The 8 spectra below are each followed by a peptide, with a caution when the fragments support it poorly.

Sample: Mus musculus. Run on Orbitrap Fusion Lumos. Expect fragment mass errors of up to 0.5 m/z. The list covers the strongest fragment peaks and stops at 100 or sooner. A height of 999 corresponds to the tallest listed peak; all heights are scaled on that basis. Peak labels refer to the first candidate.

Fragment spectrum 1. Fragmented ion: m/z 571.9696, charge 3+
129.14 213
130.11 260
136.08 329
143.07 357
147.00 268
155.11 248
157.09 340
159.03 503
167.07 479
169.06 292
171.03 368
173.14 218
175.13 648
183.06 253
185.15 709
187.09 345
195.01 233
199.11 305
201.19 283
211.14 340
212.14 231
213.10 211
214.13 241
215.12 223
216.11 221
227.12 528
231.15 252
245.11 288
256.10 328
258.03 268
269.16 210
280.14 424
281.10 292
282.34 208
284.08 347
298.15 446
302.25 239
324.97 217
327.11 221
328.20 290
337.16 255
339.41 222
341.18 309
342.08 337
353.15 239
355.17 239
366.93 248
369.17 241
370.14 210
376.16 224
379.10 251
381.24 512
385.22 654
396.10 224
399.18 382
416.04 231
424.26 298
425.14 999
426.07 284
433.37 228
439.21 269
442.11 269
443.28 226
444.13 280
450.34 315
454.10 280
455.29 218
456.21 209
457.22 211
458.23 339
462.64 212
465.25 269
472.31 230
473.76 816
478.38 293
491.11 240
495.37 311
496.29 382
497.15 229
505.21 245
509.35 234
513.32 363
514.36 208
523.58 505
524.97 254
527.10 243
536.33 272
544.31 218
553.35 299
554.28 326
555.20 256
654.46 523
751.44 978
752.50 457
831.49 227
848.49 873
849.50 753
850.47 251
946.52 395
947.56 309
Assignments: 175.13 -> y1, 385.22 -> y3, 849.50 -> y7, 946.52 -> y8, 473.76 -> y8(2+), 143.07 -> b2, 256.10 -> b3, 553.35 -> b6, 433.37 -> b9(2+), 751.44 -> y7-H3PO4, 831.49 -> y7-H2O, 654.46 -> b7 or y6-H3PO4, 850.47 -> y7 13C
Candidate peptides:
1. AALPSLTNPPSLS(ph)PIR: 80%
2. AALPSLTNPPS(ph)LSPIR: 20%
Same sequence; the site is what is uncertain.
Source protein: Huntingtin (Htt, P42859)
Measured neutral mass: 1712.887 Da

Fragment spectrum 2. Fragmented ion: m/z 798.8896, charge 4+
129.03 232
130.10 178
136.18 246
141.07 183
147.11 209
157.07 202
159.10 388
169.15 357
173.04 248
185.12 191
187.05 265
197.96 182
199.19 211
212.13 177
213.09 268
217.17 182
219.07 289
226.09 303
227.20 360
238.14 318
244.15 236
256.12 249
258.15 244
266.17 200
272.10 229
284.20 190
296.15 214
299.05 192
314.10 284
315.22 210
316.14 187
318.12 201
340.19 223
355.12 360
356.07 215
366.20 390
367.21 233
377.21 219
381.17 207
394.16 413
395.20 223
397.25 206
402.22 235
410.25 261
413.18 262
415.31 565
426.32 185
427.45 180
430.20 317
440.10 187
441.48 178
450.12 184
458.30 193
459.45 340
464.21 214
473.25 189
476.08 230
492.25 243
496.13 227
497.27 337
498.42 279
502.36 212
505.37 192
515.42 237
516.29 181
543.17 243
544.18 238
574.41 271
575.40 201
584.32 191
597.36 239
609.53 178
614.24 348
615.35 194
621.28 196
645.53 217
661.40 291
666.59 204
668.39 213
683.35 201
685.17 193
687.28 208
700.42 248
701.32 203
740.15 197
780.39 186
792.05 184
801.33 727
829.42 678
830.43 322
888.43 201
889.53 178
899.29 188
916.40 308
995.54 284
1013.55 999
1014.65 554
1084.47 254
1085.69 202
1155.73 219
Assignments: none made
Candidate peptides: no confident match
Measured neutral mass: 3191.529 Da

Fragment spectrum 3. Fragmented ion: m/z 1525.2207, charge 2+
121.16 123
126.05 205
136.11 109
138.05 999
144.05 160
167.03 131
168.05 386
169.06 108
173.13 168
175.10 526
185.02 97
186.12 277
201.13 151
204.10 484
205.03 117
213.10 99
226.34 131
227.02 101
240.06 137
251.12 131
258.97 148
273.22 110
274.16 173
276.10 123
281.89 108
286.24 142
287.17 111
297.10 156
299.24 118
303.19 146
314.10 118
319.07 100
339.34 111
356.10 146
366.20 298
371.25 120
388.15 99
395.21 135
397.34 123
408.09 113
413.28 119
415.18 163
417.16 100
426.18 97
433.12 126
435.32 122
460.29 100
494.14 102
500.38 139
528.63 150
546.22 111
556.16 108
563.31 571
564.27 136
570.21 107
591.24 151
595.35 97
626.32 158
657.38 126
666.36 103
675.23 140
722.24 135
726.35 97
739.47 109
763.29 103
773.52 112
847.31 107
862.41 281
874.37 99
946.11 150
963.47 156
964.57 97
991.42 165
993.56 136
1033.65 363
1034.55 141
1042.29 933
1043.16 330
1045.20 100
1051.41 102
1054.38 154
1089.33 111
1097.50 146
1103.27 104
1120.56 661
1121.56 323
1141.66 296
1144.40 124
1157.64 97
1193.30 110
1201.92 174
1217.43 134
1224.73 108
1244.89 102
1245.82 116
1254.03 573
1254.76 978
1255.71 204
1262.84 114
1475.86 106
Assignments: none made
Candidate peptides: not identified
Measured neutral mass: 3048.427 Da

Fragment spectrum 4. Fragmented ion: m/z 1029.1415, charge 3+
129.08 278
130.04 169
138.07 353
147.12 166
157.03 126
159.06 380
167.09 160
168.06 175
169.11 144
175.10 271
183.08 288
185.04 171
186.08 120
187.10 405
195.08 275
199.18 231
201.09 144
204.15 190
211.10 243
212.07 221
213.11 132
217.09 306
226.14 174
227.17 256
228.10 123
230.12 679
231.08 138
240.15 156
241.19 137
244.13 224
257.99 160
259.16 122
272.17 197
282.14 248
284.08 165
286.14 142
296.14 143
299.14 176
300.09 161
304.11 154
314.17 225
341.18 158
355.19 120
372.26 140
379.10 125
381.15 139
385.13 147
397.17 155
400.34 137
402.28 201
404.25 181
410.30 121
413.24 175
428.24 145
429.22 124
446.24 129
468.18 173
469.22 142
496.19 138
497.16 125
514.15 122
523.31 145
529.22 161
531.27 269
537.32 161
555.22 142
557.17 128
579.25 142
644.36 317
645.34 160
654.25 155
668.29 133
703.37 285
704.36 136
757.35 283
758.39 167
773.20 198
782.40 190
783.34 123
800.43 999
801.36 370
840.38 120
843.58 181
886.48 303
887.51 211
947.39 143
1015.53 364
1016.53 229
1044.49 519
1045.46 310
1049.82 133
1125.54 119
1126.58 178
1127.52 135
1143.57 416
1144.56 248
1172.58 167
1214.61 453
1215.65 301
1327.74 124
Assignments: none made
Candidate peptides: no confident match
Measured neutral mass: 3084.403 Da

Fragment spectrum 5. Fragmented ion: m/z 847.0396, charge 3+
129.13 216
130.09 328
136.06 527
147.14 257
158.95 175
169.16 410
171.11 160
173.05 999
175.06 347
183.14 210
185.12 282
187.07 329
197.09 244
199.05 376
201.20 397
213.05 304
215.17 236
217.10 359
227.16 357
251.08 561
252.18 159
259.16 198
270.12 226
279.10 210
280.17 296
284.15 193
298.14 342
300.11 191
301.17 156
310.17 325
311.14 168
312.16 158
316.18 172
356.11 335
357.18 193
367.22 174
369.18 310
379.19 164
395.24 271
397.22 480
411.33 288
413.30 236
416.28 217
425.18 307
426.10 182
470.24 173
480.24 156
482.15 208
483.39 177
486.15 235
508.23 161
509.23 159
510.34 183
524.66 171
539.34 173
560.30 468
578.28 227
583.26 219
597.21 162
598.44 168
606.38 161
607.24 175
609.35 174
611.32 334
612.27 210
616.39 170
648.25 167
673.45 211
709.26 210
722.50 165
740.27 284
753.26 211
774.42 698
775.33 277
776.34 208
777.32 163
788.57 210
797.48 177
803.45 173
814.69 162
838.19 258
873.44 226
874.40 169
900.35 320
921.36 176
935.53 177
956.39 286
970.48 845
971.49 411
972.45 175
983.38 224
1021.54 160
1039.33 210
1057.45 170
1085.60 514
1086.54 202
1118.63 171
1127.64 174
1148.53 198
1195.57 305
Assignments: none made
Candidate peptides: no reliable match
Measured neutral mass: 2538.097 Da

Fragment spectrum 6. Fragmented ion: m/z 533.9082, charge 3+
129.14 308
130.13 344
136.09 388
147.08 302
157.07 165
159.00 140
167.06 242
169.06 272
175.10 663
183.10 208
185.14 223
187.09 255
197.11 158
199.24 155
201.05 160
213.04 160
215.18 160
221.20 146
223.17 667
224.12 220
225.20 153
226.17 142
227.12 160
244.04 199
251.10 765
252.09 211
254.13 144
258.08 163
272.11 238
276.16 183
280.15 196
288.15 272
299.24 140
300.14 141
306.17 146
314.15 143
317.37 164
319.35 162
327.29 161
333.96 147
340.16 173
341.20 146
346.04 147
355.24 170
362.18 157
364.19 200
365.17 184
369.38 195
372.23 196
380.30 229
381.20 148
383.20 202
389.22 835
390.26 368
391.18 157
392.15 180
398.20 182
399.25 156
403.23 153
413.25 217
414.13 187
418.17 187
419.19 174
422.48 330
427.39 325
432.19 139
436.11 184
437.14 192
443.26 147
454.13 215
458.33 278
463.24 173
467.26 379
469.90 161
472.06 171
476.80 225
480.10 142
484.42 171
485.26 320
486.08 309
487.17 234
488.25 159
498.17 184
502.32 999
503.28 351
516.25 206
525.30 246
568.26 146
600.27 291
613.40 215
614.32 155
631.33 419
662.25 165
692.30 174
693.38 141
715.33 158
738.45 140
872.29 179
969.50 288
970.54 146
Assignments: 175.10 -> y1, 288.15 -> y2, 389.22 -> y3, 502.32 -> y4, 631.33 -> y5, 443.26 -> y7(2+), 251.10 -> b2, 398.20 -> b3, 600.27 -> b5, 715.33 -> b6, 157.07 -> y1-H2O, 372.23 -> y3-NH3, 467.26 -> b4-H2O, 223.17 -> a2, 485.26 -> b4 or b8(2+), 503.28 -> y4 13C
Candidate peptides:
1. HIFSDDS(ph)SELTIR: 60%
2. HIFSDDSS(ph)ELTIR: 35%
Same sequence; the site is what is uncertain.
Source protein: Neural cell adhesion molecule 1 (Ncam1, P13595)
Measured neutral mass: 1598.703 Da

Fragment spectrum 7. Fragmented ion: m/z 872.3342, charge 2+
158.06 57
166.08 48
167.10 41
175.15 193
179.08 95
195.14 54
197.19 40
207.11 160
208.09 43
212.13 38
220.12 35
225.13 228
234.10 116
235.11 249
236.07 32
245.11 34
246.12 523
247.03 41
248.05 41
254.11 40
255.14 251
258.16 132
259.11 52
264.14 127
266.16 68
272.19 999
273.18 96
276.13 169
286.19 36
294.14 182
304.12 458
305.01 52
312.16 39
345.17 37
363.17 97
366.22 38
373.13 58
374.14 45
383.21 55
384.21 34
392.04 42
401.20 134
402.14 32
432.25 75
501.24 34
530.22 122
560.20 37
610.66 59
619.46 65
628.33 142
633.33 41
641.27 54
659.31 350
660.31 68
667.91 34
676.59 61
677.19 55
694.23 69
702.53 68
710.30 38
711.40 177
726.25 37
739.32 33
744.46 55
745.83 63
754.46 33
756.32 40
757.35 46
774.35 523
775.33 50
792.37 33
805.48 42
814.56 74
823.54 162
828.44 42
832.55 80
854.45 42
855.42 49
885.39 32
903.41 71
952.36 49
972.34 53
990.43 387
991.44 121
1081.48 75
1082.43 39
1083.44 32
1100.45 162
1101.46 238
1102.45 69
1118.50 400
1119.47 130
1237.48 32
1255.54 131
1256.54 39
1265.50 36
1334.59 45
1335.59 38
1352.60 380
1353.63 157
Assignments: 175.15 -> y1, 272.19 -> y2, 401.20 -> y3, 530.22 -> y4, 659.31 -> y5, 774.35 -> y6, 903.41 -> y7, 990.43 -> y8, 1118.50 -> y9, 1255.54 -> y10, 628.33 -> y10(2+), 1352.60 -> y11, 225.13 -> b2, 392.04 -> b3, 255.14 -> y2-NH3, 383.21 -> y3-H2O, 641.27 -> y5-H2O, 756.32 -> y6-H2O, 757.35 -> y6-NH3, 885.39 -> y7-H2O, 972.34 -> y8-H2O, 1100.45 -> y9-H2O, 1101.46 -> y9-NH3, 1237.48 -> y10-H2O, 1334.59 -> y11-H2O, 711.40 -> y12-H3PO4(2+), 207.11 -> b2-H2O, 294.14 -> b3-H3PO4, 952.36 -> b8-H2O, 197.19 -> a2, 726.25 -> a6, 823.54 -> parent-H3PO4(2+), 402.14 -> y3 13C, 660.31 -> y5 13C, 775.33 -> y6 13C, 991.44 -> y8 13C, 1102.45 -> y9-NH3 13C, 1119.47 -> y9 13C, 1256.54 -> y10 13C, 1353.63 -> y11 13C
Candidate peptides:
1. HSS(ph)PHQSEDEEEPR: 95%
Theoretical neutral mass: 1742.6533 Da
Source protein: Glycogen [starch] synthase, muscle (Gys1, Q9Z1E4)
Measured neutral mass: 1742.654 Da

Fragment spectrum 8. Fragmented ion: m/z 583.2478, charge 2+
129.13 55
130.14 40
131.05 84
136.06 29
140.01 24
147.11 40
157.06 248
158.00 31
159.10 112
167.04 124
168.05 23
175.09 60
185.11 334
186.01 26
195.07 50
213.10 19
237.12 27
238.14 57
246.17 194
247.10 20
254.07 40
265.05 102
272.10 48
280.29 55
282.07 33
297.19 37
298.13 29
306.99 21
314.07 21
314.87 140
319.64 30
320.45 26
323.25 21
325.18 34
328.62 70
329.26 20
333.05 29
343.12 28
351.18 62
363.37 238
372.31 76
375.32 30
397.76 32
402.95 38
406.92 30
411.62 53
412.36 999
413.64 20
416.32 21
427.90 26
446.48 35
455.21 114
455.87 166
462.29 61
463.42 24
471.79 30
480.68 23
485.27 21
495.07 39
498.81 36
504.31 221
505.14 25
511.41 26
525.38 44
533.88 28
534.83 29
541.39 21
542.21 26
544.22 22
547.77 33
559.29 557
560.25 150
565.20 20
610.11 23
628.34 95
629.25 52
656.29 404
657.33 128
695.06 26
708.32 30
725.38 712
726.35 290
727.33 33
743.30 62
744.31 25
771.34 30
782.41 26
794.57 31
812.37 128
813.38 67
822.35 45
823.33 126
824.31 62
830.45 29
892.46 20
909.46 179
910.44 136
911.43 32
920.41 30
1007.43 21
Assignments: 175.09 -> y1, 246.17 -> y2, 375.32 -> y3, 462.29 -> y4, 559.29 -> y5, 726.35 -> y6, 823.33 -> y7, 412.36 -> y7(2+), 455.87 -> y8(2+), 1007.43 -> y9, 504.31 -> y9(2+), 159.10 -> b2, 343.12 -> b4, 920.41 -> b9, 157.06 -> y1-H2O, 541.39 -> y5-H2O, 628.34 -> y6-H3PO4, 708.32 -> y6-H2O, 314.87 -> y6-H3PO4(2+), 725.38 -> y7-H3PO4, 363.37 -> y7-H3PO4(2+), 812.37 -> y8-H3PO4, 909.46 -> y9-H3PO4, 455.21 -> y9-H3PO4(2+), 238.14 -> b3-H2O, 325.18 -> b4-H2O, 822.35 -> b9-H3PO4, 131.05 -> a2, 463.42 -> y4 13C, 560.25 -> y5 13C, 629.25 -> y6-H3PO4 13C, 727.33 -> y6 13C, 813.38 -> y8-H3PO4 13C, 824.31 -> y7 13C
Candidate peptides:
1. ASPSPS(ph)PSEAR: 99%
Theoretical neutral mass: 1164.4812 Da
Source protein: Proline-rich transmembrane protein 2 (Prrt2, E9PUL5)
Measured neutral mass: 1164.481 Da